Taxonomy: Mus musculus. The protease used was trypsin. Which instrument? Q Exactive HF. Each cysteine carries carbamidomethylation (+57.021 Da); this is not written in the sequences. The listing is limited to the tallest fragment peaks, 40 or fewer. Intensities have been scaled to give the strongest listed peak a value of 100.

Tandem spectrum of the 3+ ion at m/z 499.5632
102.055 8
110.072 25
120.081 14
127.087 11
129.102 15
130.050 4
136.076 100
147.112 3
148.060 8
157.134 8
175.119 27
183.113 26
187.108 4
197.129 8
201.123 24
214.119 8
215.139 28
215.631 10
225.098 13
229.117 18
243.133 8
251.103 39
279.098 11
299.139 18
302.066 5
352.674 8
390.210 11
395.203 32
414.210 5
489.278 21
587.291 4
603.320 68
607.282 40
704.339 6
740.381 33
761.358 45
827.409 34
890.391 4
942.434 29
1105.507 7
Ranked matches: {"LDYYDSHNVNTR": "99%"}
PTMs: none
Formula: C64H93N19O23
Cleavages seen: 9 of 11
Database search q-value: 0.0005
Protein match: Alpha-actinin-4 (Actn4, P57780)
Taxon: Mus musculus
Cleavage: one end was not made by the enzyme
Assigned peaks: 110.072 (Imm-H), 136.076 (Imm-Y), 175.119 (y1), 201.123 (a2), 214.119 (internal NV), 225.098 (internal SH), 229.117 (b2), 251.103 (internal DY-CO), 279.098 (internal DY), 390.210 (y3), 414.210 (y7++), 489.278 (y4), 603.320 (y5), 740.381 (y6), 827.409 (y7), 942.434 (y8), 1105.507 (y9)